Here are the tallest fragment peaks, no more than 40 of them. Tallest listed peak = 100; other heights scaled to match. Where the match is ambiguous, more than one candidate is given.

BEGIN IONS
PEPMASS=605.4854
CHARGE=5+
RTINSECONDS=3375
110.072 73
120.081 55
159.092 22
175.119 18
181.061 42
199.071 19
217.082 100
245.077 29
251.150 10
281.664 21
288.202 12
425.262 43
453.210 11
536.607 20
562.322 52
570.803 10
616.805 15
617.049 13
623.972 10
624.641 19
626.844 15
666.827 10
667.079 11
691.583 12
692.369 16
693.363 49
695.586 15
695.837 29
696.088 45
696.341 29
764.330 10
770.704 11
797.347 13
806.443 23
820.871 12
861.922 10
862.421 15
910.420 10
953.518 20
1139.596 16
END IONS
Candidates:
  DEDSLHQTDLFDSHMLWFLMHHLR 99%
Molecular formula: C135H195N37O39S2; Mass error: +1.7 ppm; Cleavages seen: 14 of 23; From protein: DDB1- and CUL4-associated factor 8 (DCAF8, Q5TAQ9); Position in protein: 530-553; Species: Homo sapiens; Observed mass: 3022.391 Da; Order not shown by the fragments: D1-E2, D3-L10, S13-H14
Assigned peaks:
175.119 → y1 +R
288.202 → y2 +L
425.262 → y3 +H
562.322 → y4 +H
281.664 → y4++
693.363 → y5 +M
806.443 → y6 +L
953.518 → y7 +F
1139.596 → y8 +W
626.844 → y9++ +L
692.369 → y10++ +M
536.607 → y12+++ +SH
861.922 → y13++ +D
623.972 → y14+++ +F
245.077 → b2 +DE
217.082 → a2
251.150 → LH internal
453.210 → DSLH internal
110.072 → immonium H
120.081 → immonium F
159.092 → immonium W
862.421 → y13++ M+1

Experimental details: The sample was taken from Homo sapiens. The peptides come from proteins digested with trypsin. Fragmentation was carried out by HCD.